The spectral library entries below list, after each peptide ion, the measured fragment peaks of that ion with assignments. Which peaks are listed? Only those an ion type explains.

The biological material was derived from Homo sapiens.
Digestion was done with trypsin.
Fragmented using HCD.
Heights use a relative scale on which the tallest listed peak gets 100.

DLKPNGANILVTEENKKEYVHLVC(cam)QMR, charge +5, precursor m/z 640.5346
101.072 18 immonium Q
102.055 14 immonium E
104.053 22 immonium M
110.072 35 immonium H
133.043 15 immonium C(cam)
136.076 100 immonium Y
175.119 15 y1
201.123 61 a2
229.118 17 b2
405.709 13 b8^2
462.251 14 b9^2
472.236 19 y7^2
594.250 13 y4
625.330 24 b6
654.989 13 y15^3
688.674 60 y16^3
693.314 36 y5
696.367 39 b7
721.695 74 y17^3
739.388 16 b14-NH3^2
759.390 93 y18^3
806.398 31 y6
810.410 95 b8
906.462 14 b9-NH3
923.501 30 b9
943.463 23 y7
Conf.: very high

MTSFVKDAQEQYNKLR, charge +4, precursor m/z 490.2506
101.071 21 immonium Q
102.055 23 immonium E
104.053 55 immonium M
120.081 100 immonium F
136.076 47 immonium Y
175.119 39 y1
200.139 10 y3-NH3^2
205.100 16 a2
233.094 4 b2
288.202 7 y2
416.299 4 y3
530.343 15 y4
575.304 4 y9^2
575.966 8 y14^3
632.814 10 y10^2
693.408 18 y5
696.863 18 y11^2
746.398 16 y12^2
821.463 9 y6
Conf.: very high

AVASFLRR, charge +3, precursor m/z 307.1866
112.087 10 immonium R-NH3
120.081 27 immonium F
131.081 8 internal-AS-CO
143.118 72 a2
159.076 6 internal-AS
171.112 15 b2
175.119 29 y1
207.113 5 internal-SF-CO
222.656 1 y3^2
235.107 2 internal-SF
242.149 2 b3
287.677 3 y4-NH3^2
296.190 6 y4^2
314.193 2 y2-NH3
331.191 2 y5-NH3^2
339.705 16 y5^2
366.218 11 y6-H2O^2
375.223 100 y6^2
424.757 15 y7^2
427.276 10 y3-NH3
444.303 2 y3
574.345 10 y4-NH3
591.370 2 y4
661.375 13 y5-NH3
678.400 2 y5
732.411 2 y6-NH3
Conf.: very high

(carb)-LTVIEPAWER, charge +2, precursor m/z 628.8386
102.056 2 immonium E
112.087 3 immonium R-NH3
129.103 22 a1
157.098 20 b1
159.093 5 immonium W
173.129 8 internal-TV-CO
175.120 20 y1
183.114 3 internal-TV-H2O
185.165 3 internal-VI-CO
201.124 5 internal-TV
213.161 3 internal-VI
215.140 7 internal-IE-CO
227.102 2 internal-EP
230.151 3 a2
240.135 49 b2-H2O
243.135 6 internal-IE
258.125 2 internal-AW
258.146 27 b2
304.163 5 y2
329.221 2 a3
329.671 9 y5^2
339.205 34 b3-H2O
340.189 3 internal-IEP
355.180 4 internal-PAW
357.215 16 b3
470.298 2 b4
473.219 4 y3-NH3
484.223 5 internal-EPAW
561.280 4 y4
641.307 9 y5-NH3
658.334 100 y5
769.366 9 y6-H2O
787.377 50 y6
900.463 80 y7
999.530 22 y8
1100.578 17 y9
Conf.: very high

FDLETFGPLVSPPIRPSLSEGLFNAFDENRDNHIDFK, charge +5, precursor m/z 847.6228
120.081 26 immonium F
129.102 3 y1-H2O
147.113 4 y1
155.081 7 internal-GP
183.148 9 internal-PL-CO
211.143 7 internal-PL
221.127 3 internal-TF-CO
235.106 4 a2
243.133 9 internal-LE
249.123 3 internal-TF
262.117 3 internal-FN
263.102 18 b2
268.164 10 internal-GPL
294.181 27 y2
326.171 3 internal-LET-H2O
344.182 2 internal-LET
367.234 3 internal-GPLV
376.186 11 b3
409.207 9 y3
477.233 3 a4
505.229 13 b4
588.267 3 b5-H2O
606.282 7 b5
644.308 7 y10^2
701.819 7 y11^2
735.328 8 b6-H2O
753.346 8 b6
773.389 4 y6
775.357 16 y12^2
792.348 9 b7-H2O
810.357 16 b7
810.872 13 y13^2
811.367 17 y13^2 iso1
859.386 3 y14-NH3^2
867.890 24 y14^2
941.431 25 y15^2
977.816 16 y25^3
1002.492 3 b9-H2O
1010.174 38 y26^3
1010.501 100 y26^3 iso1
1020.498 14 b9
1026.481 3 y17^2
1026.976 6 y17^2 iso1
1039.179 62 y27^3
1072.207 25 y28^3
1109.891 3 y29^3
1110.225 8 y29^3 iso1
1120.588 3 b21^2
1206.596 3 b11
Conf.: very high